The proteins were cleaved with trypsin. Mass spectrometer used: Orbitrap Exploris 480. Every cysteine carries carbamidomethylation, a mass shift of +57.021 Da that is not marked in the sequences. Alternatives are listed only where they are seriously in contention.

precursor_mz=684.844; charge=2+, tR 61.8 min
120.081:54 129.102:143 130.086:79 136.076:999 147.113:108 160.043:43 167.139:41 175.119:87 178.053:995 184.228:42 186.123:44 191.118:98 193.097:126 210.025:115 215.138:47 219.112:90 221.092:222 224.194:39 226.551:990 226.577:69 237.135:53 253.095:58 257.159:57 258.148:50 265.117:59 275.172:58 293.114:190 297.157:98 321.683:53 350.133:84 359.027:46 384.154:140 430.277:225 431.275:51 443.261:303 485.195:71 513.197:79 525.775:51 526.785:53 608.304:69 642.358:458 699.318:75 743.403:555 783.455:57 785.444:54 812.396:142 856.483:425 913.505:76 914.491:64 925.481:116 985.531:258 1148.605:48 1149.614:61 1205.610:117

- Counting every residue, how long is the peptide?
  Peptide length = 12 residues.

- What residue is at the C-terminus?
  R, arginine.

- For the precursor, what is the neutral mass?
  By the relation M = (m/z − 1.00728) × 2, M is 1367.673 Da.

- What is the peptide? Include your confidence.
  YGYEITPDALAR
Probability: 99%

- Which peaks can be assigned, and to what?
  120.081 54 none
129.102 143 none
130.086 79 none
136.076 999 immonium Y
147.113 108 none
160.043 43 none
167.139 41 none
175.119 87 y1
178.053 995 none
184.228 42 none
186.123 44 none
191.118 98 none
193.097 126 a2
210.025 115 none
215.138 47 IT internal
219.112 90 none
221.092 222 b2
224.194 39 none
226.551 990 none
226.577 69 none
237.135 53 none
253.095 58 none
257.159 57 none
258.148 50 none
265.117 59 YE-CO internal
275.172 58 none
293.114 190 YE internal
297.157 98 none
321.683 53 y6 2+
350.133 84 GYE internal
359.027 46 none
384.154 140 b3
430.277 225 y4
431.275 51 none
443.261 303 none
485.195 71 none
513.197 79 b4
525.775 51 none
526.785 53 none
608.304 69 none
642.358 458 y6
699.318 75 none
743.403 555 y7
783.455 57 none
785.444 54 none
812.396 142 none
856.483 425 y8
913.505 76 none
914.491 64 none
925.481 116 none
985.531 258 y9
1148.605 48 y10
1149.614 61 y10 13C
1205.610 117 y11

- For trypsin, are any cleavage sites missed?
  Zero.

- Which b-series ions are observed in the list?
  b2, b3 and b4.